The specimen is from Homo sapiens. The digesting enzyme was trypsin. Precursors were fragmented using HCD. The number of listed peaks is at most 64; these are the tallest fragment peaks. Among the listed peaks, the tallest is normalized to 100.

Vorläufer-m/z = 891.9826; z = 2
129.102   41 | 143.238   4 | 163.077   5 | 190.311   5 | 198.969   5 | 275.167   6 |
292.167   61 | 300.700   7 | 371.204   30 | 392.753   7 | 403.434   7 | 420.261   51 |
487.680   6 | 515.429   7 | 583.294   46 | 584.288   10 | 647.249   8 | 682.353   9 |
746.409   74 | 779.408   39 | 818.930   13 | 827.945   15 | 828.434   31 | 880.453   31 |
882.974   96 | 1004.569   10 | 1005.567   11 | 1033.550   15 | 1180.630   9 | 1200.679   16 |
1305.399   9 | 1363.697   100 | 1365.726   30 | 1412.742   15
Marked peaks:
371.204 → y3
583.294 → y5
682.353 → y6
779.408 → y7
880.453 → y8
1363.697 → y12
746.409 → y13++
292.167 → b2
420.261 → b3
1004.569 → b8
1200.679 → b10
1412.742 → b12
818.930 → b14++
129.102 → y1-H2O
882.974 → precursor-H2O++
1005.567 → b8 isotope
Suggested sequence: YKKPSWLTPVPDSHK (prob. 0.99)
Modified residues: none
Matched intensity: 78%
Bond coverage: 8 of 14
Neutral mass: 1781.951 Da
Stretches of unproven order: Y1-K2, P4-L7, P11-D12, S13-H14